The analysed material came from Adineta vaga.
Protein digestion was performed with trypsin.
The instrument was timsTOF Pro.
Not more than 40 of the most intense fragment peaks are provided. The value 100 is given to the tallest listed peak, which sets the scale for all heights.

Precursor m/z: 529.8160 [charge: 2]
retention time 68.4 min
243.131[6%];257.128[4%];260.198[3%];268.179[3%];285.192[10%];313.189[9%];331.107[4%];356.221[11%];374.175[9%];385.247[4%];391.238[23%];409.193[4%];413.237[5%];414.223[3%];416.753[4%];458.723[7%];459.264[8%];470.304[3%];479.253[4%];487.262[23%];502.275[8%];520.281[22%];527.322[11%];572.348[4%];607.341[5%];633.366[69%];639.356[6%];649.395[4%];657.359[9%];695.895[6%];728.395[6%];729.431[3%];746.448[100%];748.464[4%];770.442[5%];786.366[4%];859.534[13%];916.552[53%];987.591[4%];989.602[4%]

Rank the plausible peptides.
* AAGLILEMIK, 0.99

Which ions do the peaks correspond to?
y2 at 260.198; a4 at 285.192; b4 at 313.189; int. ILE at 356.221; int. LEM at 374.175; y3 at 391.238; int. ILEM at 487.262; y4-H2O at 502.275; y4 at 520.281; y5 at 633.366; y6-NH3 at 729.431; y6 at 746.448; y7 at 859.534; y8 at 916.552; y9 at 987.591